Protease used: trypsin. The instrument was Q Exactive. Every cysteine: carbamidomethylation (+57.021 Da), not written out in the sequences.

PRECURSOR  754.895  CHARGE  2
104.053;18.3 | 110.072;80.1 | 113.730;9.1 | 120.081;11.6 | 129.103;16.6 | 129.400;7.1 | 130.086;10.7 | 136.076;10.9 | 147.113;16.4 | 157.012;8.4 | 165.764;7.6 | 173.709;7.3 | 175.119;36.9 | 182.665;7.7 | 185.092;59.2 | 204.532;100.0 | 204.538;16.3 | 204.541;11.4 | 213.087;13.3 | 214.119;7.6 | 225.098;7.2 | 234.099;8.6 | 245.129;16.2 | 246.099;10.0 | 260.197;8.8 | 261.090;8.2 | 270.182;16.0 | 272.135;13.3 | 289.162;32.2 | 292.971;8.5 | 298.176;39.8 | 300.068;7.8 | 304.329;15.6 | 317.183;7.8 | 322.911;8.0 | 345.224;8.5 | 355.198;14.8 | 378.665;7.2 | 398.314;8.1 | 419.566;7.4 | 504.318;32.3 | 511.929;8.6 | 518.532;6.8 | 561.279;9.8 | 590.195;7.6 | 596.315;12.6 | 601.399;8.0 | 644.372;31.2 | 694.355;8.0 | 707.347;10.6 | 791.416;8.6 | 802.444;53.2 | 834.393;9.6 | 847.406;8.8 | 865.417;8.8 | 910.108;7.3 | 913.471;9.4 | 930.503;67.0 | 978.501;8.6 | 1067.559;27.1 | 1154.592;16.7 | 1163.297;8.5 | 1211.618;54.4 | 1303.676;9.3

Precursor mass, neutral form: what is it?
1507.775 Da. Working: subtract the proton mass 1.00728 from the m/z, then multiply by 2.

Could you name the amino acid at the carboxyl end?
Arginine, written R.

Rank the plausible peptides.
1. (ac)-AALGSHQSALLENR (almost certain, 99%)

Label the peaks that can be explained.
175.119 (y1) | 289.162 (y2) | 644.372 (y5) | 802.444 (y7) | 930.503 (y8) | 1067.559 (y9) | 1154.592 (y10) | 1211.618 (y11) | 185.092 (b2) | 298.176 (b3) | 355.198 (b4) | 707.347 (b7) | 865.417 (b9) | 978.501 (b10) | 272.135 (y2-NH3) | 913.471 (y8-NH3) | 561.279 (b6-H2O) | 847.406 (b9-H2O) | 270.182 (a3) | 225.098 (SH internal) | 110.072 (imm H)

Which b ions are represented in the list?
b2, b3, b4, b7, b9 and b10.

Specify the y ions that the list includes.
y1, y2, y5, y7, y8, y9, y10 and y11.